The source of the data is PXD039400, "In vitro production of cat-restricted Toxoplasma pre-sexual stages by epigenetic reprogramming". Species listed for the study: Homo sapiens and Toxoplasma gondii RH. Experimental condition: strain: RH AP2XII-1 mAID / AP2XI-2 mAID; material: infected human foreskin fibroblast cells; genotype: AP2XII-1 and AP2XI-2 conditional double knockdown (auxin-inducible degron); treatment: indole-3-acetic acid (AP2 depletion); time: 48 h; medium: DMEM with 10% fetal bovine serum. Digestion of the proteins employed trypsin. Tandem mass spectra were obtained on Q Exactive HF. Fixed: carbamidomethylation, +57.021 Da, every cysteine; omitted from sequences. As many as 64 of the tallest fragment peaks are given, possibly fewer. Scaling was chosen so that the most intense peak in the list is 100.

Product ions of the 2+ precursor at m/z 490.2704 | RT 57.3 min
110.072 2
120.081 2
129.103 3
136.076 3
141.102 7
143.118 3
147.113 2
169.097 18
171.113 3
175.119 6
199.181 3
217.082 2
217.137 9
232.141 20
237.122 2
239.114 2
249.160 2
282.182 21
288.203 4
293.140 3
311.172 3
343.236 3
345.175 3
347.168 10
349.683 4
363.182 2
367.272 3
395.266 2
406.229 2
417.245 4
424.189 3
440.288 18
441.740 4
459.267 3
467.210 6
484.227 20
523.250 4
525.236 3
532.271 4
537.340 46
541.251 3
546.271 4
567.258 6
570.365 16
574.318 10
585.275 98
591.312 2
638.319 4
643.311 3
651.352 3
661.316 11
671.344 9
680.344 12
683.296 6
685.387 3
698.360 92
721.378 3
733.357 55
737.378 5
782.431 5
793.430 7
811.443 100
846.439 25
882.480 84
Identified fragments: 175.12 y1 +R | 232.14 y2 +G | 347.17 y3 +D | 484.23 y4 +H | 585.28 y5 +T | 293.14 y5++ | 698.36 y6 +I | 349.68 y6++ | 811.44 y7 +L | 406.23 y7++ | 882.48 y8 +A | 441.74 y8++ | 169.10 b2 +PA | 282.18 b3 +L | 395.27 b4 +I | 567.26 y5-H2O | 680.34 y6-H2O | 793.43 y7-H2O | 141.10 a2 | 367.27 a4 | 239.11 internal TH | 110.07 imm H
Peptide call: PALITHDGR
Match confidence: near certain
Mods: none
Bonds covered: 8 of 8
Source protein: 40S ribosomal protein S4 (TgIb.0120c, A0ABF7PGW4)
Taxon: Toxoplasma gondii
Neutral mass: 978.526 Da
Stretches of unproven order: none